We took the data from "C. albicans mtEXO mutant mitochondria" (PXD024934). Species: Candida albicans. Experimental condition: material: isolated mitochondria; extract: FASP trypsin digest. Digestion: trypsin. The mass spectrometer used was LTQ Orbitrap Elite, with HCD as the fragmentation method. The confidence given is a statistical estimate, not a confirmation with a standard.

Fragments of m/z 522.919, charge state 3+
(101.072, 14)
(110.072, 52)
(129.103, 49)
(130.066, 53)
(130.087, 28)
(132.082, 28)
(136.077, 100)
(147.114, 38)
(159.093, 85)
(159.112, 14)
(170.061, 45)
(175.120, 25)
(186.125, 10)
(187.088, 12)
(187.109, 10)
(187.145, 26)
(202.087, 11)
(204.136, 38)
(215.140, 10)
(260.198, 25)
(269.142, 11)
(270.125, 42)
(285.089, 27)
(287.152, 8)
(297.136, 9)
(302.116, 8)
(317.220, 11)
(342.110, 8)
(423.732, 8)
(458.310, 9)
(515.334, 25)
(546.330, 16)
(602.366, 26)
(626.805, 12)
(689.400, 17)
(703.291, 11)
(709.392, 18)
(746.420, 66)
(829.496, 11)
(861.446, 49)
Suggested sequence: QWYENHYGATLGK - 99%
Elemental formula: C72H99N19O21
Calculated mass: 1565.7263 Da
Intensity explained: 53%
Taxon: Candida albicans
Order not fixed by the main ion series: Q1-W2, Y3-N5, G8-T10
Annotation: 136.08 [Y immonium], 159.09 [W immonium], 110.07 [H immonium], 129.10 [y1-H2O], 204.14 [y2], 147.11 [y1], 130.09 [y1-NH3], 187.15 [internal-TL-CO], 709.39 [y7], 546.33 [y6], 101.07 [a1], 159.11 [y3^2], 626.81 [y11^2], 703.29 [b5-H2O], 317.22 [y3], 187.11 [y2-NH3], 215.14 [internal-TL], 186.13 [y2-H2O], 297.14 [b2-H2O], 287.15 [a2], 423.73 [y8^2]